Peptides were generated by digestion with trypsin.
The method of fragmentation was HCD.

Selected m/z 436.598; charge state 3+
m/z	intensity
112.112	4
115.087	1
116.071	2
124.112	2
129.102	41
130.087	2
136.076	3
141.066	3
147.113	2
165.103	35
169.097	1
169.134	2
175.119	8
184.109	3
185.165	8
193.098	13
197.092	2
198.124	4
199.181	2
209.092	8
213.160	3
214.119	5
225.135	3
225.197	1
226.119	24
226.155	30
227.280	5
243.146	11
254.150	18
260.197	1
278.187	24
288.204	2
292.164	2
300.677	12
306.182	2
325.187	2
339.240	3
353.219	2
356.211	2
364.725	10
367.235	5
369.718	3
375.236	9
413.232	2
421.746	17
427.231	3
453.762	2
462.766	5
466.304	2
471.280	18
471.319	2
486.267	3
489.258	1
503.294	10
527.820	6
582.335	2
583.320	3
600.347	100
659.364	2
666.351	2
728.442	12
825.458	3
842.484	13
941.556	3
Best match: GT[Dehydrated]LIVNKPQSLR, fairly high, 85% or none of these, very low, 15%
Mods: dehydration on T2
Elemental formula: C58H102N18O16
Share of listed intensity explained: 67%
Backbone bonds with an ion: 10 of 11
Residues whose order the peaks leave open: G1-T2
Labelled peaks:
175.12  y1
288.20  y2
375.24  y3
503.29  y4
600.35  y5
300.68  y5++
728.44  y6
364.73  y6++
842.48  y7
421.75  y7++
941.56  y8
471.28  y8++
527.82  y9++
141.07  b2
254.15  b3
367.24  b4
466.30  b5
486.27  y4-NH3
243.15  y4-H2O++
582.34  y5-H2O
583.32  y5-NH3
292.16  y5-NH3++
356.21  y6-NH3++
825.46  y7-NH3
413.23  y7-NH3++
462.77  y8-NH3++
226.16  a3
339.24  a4
185.17  int(IV-CO)
198.12  int(PQ-CO)
213.16  int(IV)
214.12  int(VN)
226.12  int(PQ)